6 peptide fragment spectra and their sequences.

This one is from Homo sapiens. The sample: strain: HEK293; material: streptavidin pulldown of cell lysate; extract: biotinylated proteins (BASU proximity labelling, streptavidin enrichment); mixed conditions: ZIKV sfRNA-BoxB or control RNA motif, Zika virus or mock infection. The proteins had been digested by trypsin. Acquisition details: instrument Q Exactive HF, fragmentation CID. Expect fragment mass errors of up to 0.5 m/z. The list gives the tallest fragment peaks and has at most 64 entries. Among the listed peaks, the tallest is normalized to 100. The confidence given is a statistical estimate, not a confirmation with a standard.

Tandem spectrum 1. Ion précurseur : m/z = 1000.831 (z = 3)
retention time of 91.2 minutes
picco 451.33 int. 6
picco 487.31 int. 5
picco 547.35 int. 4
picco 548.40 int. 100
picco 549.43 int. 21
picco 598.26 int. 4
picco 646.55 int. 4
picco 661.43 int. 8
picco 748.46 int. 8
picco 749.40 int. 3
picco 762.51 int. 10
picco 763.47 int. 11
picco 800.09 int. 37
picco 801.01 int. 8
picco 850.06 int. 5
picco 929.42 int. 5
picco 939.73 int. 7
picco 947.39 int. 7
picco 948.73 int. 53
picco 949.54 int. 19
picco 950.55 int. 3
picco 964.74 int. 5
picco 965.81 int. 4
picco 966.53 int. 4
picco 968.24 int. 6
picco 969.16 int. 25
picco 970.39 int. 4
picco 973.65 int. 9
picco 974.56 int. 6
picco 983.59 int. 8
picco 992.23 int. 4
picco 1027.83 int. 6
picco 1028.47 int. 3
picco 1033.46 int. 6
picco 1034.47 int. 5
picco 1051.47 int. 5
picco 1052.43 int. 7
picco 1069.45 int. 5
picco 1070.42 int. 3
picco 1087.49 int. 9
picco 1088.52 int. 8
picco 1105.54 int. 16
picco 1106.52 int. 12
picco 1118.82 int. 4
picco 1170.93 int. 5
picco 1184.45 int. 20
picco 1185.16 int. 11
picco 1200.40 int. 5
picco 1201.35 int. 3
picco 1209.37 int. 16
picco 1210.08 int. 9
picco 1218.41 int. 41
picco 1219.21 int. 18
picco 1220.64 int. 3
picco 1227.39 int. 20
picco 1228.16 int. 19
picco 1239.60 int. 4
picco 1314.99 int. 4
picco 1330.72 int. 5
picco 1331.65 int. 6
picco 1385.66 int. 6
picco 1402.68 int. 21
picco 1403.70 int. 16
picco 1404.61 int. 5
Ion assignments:
mz,ion
451.33,y1 +K[TMTpro]
548.40,y2 +P
661.43,y3 +L
748.46,y4 +S
973.65,y6 +PQ
800.09,y12 2+
948.73,y15 2+ +PTV
1027.83,y17 2+ +GT
1184.45,y20 2+ +PSE
547.35,b6
947.39,b10
1105.54,b12 +GT
1402.68,b15 +PTV
929.42,b10-H2O
1087.49,b12-H2O
1218.41,b25-H2O 2+
1227.39,b25 2+ or y21 2+
549.43,y2 isotope
749.40,y4 isotope
974.56,y6 isotope
1088.52,b12-H2O isotope
1106.52,b12 isotope
1403.70,b15 isotope
Potential peptides: {"TASISSSPSEGTPTVGSYGC[Carbamidomethyl]TPQSLPK[TMTpro]": 0.90}
Elemental formula: C121[13C]7H207N31[15N]2O47S
Monoisotopic mass: 2999.4718 Da
Bonds covered: 10 of 26
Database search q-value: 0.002
Neutral mass: 2999.471 Da
Residues the ladder does not order: T1-S6, P8-E10, G11-T12, P13-V15, G16-T21, P22-Q23

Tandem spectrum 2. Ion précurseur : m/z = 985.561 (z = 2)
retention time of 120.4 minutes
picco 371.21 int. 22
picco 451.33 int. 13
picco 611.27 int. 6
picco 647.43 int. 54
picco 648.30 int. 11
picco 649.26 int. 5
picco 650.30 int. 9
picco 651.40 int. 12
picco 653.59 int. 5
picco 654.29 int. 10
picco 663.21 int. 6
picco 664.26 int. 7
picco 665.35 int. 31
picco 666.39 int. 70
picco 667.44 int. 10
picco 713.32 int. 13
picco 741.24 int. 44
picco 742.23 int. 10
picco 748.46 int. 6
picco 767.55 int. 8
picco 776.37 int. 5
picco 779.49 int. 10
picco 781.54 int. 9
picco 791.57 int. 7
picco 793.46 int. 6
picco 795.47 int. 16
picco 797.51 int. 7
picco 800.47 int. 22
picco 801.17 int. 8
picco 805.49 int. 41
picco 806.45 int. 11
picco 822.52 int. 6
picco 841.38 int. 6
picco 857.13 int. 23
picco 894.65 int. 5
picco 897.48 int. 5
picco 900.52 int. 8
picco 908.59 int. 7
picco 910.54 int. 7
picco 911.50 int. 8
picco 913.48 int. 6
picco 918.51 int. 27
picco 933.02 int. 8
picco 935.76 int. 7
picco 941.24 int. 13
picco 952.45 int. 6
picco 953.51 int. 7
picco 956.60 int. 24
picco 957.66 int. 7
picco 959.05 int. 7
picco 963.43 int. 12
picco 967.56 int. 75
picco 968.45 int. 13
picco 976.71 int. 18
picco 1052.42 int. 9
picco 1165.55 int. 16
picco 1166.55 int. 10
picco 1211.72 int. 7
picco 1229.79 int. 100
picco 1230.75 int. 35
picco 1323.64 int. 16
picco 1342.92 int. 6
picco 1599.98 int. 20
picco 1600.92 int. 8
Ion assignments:
mz,ion
451.33,y1 +K[TMTpro]
647.43,y3 +PV
748.46,y4 +T
805.49,y5 +G
918.51,y6 +I
1229.79,y9 +PTL
1342.92,y10 +I
1599.98,y12 +PC[Carbamidomethyl]
800.47,y12 2+
857.13,y13 2+ +L
371.21,b3 +C[Carbamidomethyl]PL
741.24,b6 +PC[Carbamidomethyl]I
1052.42,b9 +PTL
1165.55,b10 +I
1323.64,b12 +GT
900.52,y6-H2O
1211.72,y9-H2O
791.57,y12-H2O 2+
713.32,a6
976.71,precursor-H2O 2+
648.30,y3 isotope
742.23,b6 isotope
806.45,y5 isotope
1166.55,b10 isotope
1230.75,y9 isotope
1600.92,y12 isotope
Potential peptides: {"C[Carbamidomethyl]PLPC[Carbamidomethyl]IPTLIGTPVK[TMTpro]": 0.99}
Elemental formula: C83[13C]7H153N19[15N]2O23S2
Monoisotopic mass: 1969.1065 Da
Bonds covered: 9 of 14
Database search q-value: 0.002
Neutral mass: 1969.107 Da
Residues the ladder does not order: C1-P2, P4-C5, P7-L9, P13-V14

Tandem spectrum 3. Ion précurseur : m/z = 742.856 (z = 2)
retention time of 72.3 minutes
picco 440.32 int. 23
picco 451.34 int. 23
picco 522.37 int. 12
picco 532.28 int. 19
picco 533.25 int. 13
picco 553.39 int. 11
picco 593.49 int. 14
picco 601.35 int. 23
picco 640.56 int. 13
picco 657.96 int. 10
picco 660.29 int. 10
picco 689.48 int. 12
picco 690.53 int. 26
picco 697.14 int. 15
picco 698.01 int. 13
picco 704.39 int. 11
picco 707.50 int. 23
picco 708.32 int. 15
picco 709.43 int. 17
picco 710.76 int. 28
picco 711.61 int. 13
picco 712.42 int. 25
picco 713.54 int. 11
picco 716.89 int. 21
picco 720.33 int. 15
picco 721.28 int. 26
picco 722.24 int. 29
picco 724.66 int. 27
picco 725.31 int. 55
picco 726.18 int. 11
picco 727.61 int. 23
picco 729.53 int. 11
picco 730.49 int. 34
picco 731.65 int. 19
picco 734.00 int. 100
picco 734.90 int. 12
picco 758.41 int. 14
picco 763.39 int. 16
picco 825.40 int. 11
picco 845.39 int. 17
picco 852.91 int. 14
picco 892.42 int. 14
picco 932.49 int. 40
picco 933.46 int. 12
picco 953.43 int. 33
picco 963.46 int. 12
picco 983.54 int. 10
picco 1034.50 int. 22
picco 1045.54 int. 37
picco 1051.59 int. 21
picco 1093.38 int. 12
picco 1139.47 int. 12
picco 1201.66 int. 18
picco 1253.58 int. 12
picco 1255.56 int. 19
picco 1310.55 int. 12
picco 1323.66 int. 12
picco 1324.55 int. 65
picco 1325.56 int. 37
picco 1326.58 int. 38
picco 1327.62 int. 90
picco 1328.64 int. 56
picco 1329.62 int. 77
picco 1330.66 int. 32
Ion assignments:
mz,ion
532.28,y4
660.29,y5 +Q
1093.38,y8 +C[Carbamidomethyl]C[Carbamidomethyl]L
712.42,b3 +[TMTpro]-SC[Carbamidomethyl]C[Carbamidomethyl]
825.40,b4 +L
953.43,b5 +Q
1139.47,b6 +W
1253.58,b7 +N
1310.55,b8 +G
734.00,precursor-H2O 2+
713.54,b3 isotope
Potential peptides: {"[TMTpro]-SC[Carbamidomethyl]C[Carbamidomethyl]LQWNGR": 0.90}
Elemental formula: C55[13C]7H98N18[15N]2O18S2
Monoisotopic mass: 1483.6985 Da
Bonds covered: 7 of 8
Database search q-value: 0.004
Neutral mass: 1483.697 Da
Residues the ladder does not order: none

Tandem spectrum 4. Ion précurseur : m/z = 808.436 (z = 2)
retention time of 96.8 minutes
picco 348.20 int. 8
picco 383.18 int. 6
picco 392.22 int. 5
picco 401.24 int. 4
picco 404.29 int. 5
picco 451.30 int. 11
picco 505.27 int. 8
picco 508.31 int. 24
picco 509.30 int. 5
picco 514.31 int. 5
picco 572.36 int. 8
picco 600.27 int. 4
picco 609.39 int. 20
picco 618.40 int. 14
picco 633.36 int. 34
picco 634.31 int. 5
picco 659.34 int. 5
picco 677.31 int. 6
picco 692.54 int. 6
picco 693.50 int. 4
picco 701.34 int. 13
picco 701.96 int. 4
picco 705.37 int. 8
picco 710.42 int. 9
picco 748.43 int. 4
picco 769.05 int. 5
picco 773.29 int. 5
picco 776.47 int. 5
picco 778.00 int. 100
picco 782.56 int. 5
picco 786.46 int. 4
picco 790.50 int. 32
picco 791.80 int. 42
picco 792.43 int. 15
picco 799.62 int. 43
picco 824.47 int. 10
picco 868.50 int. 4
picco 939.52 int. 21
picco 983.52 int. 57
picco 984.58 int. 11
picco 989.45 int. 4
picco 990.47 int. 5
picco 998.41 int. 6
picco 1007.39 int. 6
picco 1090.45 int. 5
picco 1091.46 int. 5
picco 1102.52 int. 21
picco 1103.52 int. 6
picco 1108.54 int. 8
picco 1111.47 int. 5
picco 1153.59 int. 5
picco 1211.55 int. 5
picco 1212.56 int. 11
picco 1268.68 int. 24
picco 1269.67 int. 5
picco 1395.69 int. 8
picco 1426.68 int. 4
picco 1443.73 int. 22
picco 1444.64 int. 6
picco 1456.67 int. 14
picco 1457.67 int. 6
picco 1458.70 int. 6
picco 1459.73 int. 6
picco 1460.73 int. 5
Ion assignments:
mz,ion
451.30,y1 +K[TMTpro]
508.31,y2 +G
609.39,y3 +T
710.42,y4 +T
824.47,y5 +N
939.52,y6 +D
1102.52,y7 +Y
701.34,y9 2+ +WL
401.24,b3 +ITW
514.31,b4 +L
677.31,b5 +Y
792.43,b6 +D
1007.39,b8 +NT
1108.54,b9 +T
383.18,b3-H2O
659.34,b5-H2O
989.45,b8-H2O
990.47,b8-NH3
1090.45,b9-H2O
799.62,precursor-H2O 2+
509.30,y2 isotope
1103.52,y7 isotope
Potential peptides: {"ITWLYDNTTGK[TMTpro]": 0.99}
Elemental formula: C68[13C]7H115N15[15N]2O22
Monoisotopic mass: 1614.8578 Da
Bonds covered: 9 of 10
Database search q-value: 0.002
Neutral mass: 1614.857 Da
Residues the ladder does not order: I1-T2

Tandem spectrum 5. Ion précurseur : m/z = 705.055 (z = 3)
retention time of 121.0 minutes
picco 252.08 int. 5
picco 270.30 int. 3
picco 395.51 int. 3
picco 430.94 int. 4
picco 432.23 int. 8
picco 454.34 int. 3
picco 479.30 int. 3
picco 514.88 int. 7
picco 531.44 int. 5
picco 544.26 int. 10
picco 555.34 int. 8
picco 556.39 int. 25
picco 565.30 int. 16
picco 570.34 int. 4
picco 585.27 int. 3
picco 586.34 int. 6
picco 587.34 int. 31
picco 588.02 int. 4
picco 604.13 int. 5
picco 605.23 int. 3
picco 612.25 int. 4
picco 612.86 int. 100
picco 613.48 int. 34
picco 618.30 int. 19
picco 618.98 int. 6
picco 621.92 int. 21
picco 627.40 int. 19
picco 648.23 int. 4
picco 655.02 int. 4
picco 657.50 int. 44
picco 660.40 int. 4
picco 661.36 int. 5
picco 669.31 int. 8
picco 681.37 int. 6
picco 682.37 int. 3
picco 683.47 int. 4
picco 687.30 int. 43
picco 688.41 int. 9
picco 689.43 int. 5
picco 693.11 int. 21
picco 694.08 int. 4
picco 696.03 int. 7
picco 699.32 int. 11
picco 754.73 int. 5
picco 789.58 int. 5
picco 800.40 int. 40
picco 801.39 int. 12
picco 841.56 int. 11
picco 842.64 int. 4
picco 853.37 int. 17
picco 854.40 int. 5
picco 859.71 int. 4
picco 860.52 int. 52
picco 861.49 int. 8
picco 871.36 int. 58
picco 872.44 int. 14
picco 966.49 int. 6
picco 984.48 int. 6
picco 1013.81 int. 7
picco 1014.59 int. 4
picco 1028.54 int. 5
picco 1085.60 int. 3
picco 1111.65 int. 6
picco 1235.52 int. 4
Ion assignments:
mz,ion
432.23,y3 +FEH
699.32,y6 +PAV
800.40,y7 +T
871.36,y8 +A
984.48,y9 +I
1085.60,y10 +T
627.40,y12 2+ +PA
531.44,b2 +[TMTpro]-II
660.40,b3 +E
789.58,b4 +E
860.52,b5 +A
1028.54,b7 +PA
565.30,b8 2+ +T
621.92,b9 2+ +I
657.50,b10 2+ +A
841.56,b14 2+
681.37,y6-H2O
853.37,y8-H2O
966.49,y9-H2O
618.30,y12-H2O 2+
1111.65,b8-H2O
556.39,b8-H2O 2+
612.86,b9-H2O 2+
682.37,y6-H2O isotope
801.39,y7 isotope
854.40,y8-H2O isotope
861.49,b5 isotope
872.44,y8 isotope
Potential peptides: {"[TMTpro]-IIEEAPATIATPAVFEH": 0.99}
Elemental formula: C91[13C]7H154N20[15N]2O29
Monoisotopic mass: 2112.1428 Da
Bonds covered: 10 of 16
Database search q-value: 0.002
Neutral mass: 2112.143 Da
Residues the ladder does not order: I1-I2, P6-A7, P12-V14, F15-H17

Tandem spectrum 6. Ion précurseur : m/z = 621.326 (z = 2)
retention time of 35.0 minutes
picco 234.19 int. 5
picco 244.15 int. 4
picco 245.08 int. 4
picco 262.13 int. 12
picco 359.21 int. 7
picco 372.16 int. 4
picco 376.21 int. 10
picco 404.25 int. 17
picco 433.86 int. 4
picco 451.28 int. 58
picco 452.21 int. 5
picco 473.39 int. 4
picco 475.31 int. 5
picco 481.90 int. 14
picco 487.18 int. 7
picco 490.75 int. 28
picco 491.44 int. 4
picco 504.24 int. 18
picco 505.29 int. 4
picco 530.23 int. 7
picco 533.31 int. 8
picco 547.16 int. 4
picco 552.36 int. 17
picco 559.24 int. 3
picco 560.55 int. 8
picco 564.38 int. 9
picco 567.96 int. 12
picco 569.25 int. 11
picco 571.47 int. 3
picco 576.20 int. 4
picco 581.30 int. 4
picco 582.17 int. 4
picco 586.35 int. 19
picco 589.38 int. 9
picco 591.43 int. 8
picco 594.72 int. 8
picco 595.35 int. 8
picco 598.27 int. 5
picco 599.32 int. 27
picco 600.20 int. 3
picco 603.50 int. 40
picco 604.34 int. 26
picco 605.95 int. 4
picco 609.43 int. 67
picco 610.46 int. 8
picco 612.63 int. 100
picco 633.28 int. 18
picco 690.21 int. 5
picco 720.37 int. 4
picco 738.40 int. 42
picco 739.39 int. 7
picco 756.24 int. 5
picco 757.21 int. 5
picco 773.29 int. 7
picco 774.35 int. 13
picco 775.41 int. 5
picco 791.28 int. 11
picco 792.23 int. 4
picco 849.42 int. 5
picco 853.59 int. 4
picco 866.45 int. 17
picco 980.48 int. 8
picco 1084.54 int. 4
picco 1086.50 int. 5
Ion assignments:
mz,ion
451.28,y1 +K[TMTpro]
552.36,y2 +T
609.43,y3 +G
738.40,y4 +E
866.45,y5 +Q
433.86,y5 2+
980.48,y6 +N
490.75,y6 2+
564.38,y7 2+ +F
262.13,b2 +NF
376.21,b3 +N
504.24,b4 +Q
633.28,b5 +E
690.21,b6 +G
791.28,b7 +T
591.43,y3-H2O
720.37,y4-H2O
849.42,y5-NH3
481.90,y6-H2O 2+
244.15,b2-H2O
359.21,b3-NH3
487.18,b4-NH3
773.29,b7-H2O
774.35,b7-NH3
234.19,a2
612.63,precursor-H2O 2+
452.21,y1 isotope
505.29,b4 isotope
610.46,y3 isotope
739.39,y4 isotope
775.41,b7-NH3 isotope
792.23,b7 isotope
Potential peptides: {"NFNQEGTK[TMTpro]": 0.99}
Elemental formula: C47[13C]7H85N13[15N]2O18
Monoisotopic mass: 1240.6373 Da
Bonds covered: 7 of 7
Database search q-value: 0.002
Neutral mass: 1240.637 Da
Residues the ladder does not order: none